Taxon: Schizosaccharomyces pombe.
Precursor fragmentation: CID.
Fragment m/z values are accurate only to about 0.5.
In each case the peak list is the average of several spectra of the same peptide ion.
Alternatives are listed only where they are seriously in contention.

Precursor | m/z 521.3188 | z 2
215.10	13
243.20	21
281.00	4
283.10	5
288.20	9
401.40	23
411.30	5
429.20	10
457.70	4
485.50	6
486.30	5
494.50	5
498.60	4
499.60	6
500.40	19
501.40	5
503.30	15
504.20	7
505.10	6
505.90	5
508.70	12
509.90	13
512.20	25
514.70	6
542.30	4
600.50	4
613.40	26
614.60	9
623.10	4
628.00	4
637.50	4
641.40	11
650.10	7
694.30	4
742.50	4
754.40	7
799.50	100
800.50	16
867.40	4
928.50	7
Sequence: IEGELVLLR
Posterior probability: 99%
Bond coverage: 8 of 8
Source protein: Mitosis inducer protein kinase cdr2 (cdr2, P87050)
Residues: 55-63
Residues whose order the peaks leave open: none
Assigned peaks: 215.10 is a(2); 243.20 is b(2); 283.10 is b(3)-NH3; 288.20 is y(2); 401.40 is y(3); 411.30 is b(4)-H2O; 429.20 is b(4); 500.40 is y(4); 501.40 is y(4) 13C; 512.20 is precursor-H2O++; 542.30 is b(5); 613.40 is y(5); 614.60 is y(5) 13C; 641.40 is b(6); 742.50 is y(6); 754.40 is b(7); 799.50 is y(7); 800.50 is y(7) 13C; 867.40 is b(8); 928.50 is y(8)